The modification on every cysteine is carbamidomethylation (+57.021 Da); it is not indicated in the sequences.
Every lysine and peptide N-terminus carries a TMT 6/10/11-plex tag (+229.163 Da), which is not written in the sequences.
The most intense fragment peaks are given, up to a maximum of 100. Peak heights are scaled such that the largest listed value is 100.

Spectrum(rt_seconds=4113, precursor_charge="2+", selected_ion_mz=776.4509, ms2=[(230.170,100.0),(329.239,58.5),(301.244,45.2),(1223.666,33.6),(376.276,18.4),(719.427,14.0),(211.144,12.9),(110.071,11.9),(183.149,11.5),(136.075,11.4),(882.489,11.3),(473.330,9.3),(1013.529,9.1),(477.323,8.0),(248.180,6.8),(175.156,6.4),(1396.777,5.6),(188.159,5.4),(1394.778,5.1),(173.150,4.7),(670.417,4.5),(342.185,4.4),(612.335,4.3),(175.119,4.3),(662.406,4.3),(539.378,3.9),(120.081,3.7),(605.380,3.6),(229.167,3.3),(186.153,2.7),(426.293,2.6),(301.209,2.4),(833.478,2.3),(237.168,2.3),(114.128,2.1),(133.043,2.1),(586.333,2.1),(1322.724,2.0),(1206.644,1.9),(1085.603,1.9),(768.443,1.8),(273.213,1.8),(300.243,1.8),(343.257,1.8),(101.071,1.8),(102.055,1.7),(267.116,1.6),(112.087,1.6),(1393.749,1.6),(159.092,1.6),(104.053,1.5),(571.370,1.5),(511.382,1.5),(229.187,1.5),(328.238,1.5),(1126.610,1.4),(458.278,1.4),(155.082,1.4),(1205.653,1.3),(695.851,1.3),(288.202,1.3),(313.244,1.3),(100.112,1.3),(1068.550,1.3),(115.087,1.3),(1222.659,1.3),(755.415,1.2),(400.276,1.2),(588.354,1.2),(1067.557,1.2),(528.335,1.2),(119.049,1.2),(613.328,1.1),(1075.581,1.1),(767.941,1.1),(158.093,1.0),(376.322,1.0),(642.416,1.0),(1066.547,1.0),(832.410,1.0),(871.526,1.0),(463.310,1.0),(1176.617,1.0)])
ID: VPIMYGGQTK
Match confidence: firm, 99%
Formula: C65[13C]8H120N14[15N]2O18S
Calculated mass: 1550.8896 Da
Precursor mass error: -1.5 ppm
Intensity explained: 75%
Backbone bonds with an ion: 9 of 9
Source protein: Joining chain of multimeric IgA and IgM (JCHAIN, A0A8C0Q3V1)
Location: 136-145
Protein's organism: Canis lupus
Order not fixed by the main ion series: none
What each peak is:
tag ion	230.170
b_1	329.239
a_1	301.244
y_9	1223.666
y_1	376.276
y_5	719.427
internal-PI	211.144
internal-PI-28	183.149
imm Y	136.075
y_6	882.489
y_7	1013.529
y_2	477.323
b_4	670.417
internal-PIM	342.185
y_9^2	612.335
y_4	662.406
b_3	539.378
y_3	605.380
b_2	426.293
b_5	833.478
y_9-17	1206.644
parent-17^2 M+1	768.443
imm Q	101.071
imm M	104.053
a_3	511.382
y_8	1126.610
y_9-18	1205.653
y_3-17	588.354
b_8	1075.581
parent-17^2	767.941
b_9	1176.617

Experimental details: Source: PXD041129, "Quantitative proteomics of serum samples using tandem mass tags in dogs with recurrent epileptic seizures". The sample comes from Canis lupus. The sample: material: serum. Peptides were generated by digestion with trypsin. Run on Q Exactive.